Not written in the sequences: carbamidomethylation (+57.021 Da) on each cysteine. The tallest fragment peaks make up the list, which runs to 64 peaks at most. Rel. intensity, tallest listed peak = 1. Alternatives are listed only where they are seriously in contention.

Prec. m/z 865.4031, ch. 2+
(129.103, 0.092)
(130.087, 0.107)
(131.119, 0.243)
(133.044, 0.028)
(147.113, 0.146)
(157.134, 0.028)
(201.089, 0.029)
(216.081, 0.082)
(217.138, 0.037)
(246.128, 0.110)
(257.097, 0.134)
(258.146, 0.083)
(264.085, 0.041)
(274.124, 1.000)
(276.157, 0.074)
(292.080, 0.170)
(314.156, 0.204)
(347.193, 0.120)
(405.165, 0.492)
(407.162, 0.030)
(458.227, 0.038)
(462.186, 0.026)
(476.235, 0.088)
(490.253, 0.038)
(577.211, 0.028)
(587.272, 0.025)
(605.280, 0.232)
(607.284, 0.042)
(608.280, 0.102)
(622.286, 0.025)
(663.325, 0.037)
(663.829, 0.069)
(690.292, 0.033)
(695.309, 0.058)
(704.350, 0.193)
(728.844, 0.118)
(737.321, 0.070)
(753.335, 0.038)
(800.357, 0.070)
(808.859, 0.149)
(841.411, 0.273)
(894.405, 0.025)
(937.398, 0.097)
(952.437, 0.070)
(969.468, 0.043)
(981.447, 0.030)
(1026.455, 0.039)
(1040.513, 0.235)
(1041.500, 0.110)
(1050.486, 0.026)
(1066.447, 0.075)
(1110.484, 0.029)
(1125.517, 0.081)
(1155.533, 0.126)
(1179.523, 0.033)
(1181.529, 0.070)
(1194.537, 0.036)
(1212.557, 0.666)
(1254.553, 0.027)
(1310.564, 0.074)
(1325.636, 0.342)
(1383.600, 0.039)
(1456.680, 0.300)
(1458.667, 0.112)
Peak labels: 147.113 y1 +K; 276.157 y2 +E; 347.193 y3 +A; 476.235 y4 +E; 605.280 y5 +E; 704.350 y6 +V; 841.411 y7 +H; 969.468 y8 +Q; 1040.513 y9 +A; 1155.533 y10 +D; 1212.557 y11 +G; 1325.636 y12 +L; 663.325 y12++; 1456.680 y13 +M; 728.844 y13++; 808.859 y14++ +C; 274.124 b2 +IC; 405.165 b3 +M; 690.292 b6 +LGD; 1026.455 b9 +AQH; 1125.517 b10 +V; 1254.553 b11 +E; 1383.600 b12 +E; 129.103 y1-H2O; 130.087 y1-NH3; 258.146 y2-H2O; 458.227 y4-H2O; 587.272 y5-H2O; 952.437 y8-NH3; 1194.537 y11-H2O; 800.357 y14-NH3++; 246.128 a2; 201.089 EA internal; 264.085 CM-CO internal; 292.080 CM internal; 462.186 CMLG internal; 133.044 imm(C(cam))
Candidates:
#1 ICMLGDAQHVEEAEK, 0.99
Molecular formula: C71H116N20O26S2
Monoisotopic mass: 1728.7811 Da
Explained intensity: 75%
Cleavages seen: 14 of 14
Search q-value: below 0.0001

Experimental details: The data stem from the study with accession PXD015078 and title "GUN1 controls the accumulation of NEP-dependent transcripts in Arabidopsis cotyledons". Sample: Arabidopsis thaliana. Experimental condition: strain: Col-0; genotype: wild type; material: seedlings (cotyledons); treatment: lincomycin; time: 6 days after sowing; extract: soluble protein fraction. Proteins were cut into peptides with trypsin. Instrument | Q Exactive.